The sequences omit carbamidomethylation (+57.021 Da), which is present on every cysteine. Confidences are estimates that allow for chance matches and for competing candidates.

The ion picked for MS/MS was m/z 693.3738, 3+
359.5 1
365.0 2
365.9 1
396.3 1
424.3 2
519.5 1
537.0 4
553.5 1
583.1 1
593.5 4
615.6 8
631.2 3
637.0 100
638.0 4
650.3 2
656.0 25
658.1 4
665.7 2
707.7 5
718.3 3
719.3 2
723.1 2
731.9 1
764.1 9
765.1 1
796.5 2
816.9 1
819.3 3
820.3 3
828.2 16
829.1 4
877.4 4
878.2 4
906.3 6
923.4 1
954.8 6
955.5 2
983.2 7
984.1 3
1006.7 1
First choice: IGPGVQIVELPKEPQNM[Oxidation]GR (0.99)
PTMs: oxidation on M17 | Molecular formula: C90H152N26O28S | Mass error: +0.3 ppm | Matched intensity: 77% | Bond coverage: 11 of 18 | Neutral mass: 2077.100 Da
Fragment annotation: 537.0 is y9++, 593.5 is y10++, 637.0 is y17+++, 656.0 is y18+++, 658.1 is y11++, 707.7 is y12++, 718.3 is y6+, 719.3 is y6+ isotope, 764.1 is y13++, 828.2 is y14++, 877.4 is y15++, 906.3 is y16++, 954.8 is y17++, 983.2 is y18++

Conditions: Derived from Arabidopsis thaliana. Cleavage enzyme: trypsin. The spectra were recorded on LTQ Orbitrap Velos. Low-resolution MS/MS; allow 0.5 m/z on fragment masses.